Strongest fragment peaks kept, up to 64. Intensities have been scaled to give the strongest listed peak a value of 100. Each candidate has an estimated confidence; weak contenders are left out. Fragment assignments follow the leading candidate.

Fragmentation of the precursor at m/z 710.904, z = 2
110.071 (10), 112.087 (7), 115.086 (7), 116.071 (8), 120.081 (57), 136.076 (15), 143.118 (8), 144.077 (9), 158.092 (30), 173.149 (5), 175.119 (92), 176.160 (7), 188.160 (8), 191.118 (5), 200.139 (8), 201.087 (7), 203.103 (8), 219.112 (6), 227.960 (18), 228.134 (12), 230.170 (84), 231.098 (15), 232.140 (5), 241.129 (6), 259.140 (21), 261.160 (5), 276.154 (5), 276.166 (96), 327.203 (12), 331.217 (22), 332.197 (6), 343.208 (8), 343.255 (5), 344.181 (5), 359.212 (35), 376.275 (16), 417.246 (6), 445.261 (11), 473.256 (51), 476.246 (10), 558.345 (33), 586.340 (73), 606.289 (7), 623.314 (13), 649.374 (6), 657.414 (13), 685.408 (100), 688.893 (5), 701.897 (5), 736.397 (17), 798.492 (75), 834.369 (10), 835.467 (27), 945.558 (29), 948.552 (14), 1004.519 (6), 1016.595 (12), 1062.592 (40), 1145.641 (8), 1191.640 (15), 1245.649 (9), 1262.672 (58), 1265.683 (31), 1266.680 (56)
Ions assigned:
- R-NH3 immonium, 112.087
- F immonium, 120.081
- y1-NH3, 158.092
- y1, 175.119
- int(FA-CO), 191.118
- int(NI-CO), 200.139
- int(AE), 201.087
- int(ET-CO), 203.103
- int(FA), 219.112
- int(NI), 228.134
- tag ion, 230.170
- int(ET), 231.098
- y2-NH3, 259.140
- int(IF), 261.160
- y2, 276.166
- int(NIV), 327.203
- a1, 331.217
- int(IFA), 332.197
- b1, 359.212
- a2, 445.261
- b2, 473.256
- y4, 476.246
- a3, 558.345
- b3, 586.340
- y5-NH3, 606.289
- y5, 623.314
- a4, 657.414
- b4, 685.408
- p-H2O++, 701.897
- y6, 736.397
- b5, 798.492
- y7, 835.467
- b6, 945.558
- y8, 948.552
- b7, 1016.595
- y9, 1062.592
- b8, 1145.641
Top hit: (+229.16)-ENIVIFAETR
How sure: 99%
Other possibilities: none found
PTMs: a TMT 6/10/11-plex tag on the N-terminus; Calculated mass: 1419.7925 Da; Intensity explained: 75%; Bond coverage: 9 of 9; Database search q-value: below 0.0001

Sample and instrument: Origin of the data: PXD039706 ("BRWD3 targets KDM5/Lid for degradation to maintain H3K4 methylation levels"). Material from Drosophila melanogaster was analysed. Sample conditions: material: embryos; time: 18-24 h after egg laying; extract: anti-HA immunoprecipitation; mixed conditions: BRWD3-HA IP and Oregon-R control IP, 3 replicates each. The peptides come from proteins digested with trypsin. MS2 spectra: HCD, acquired on Orbitrap Fusion.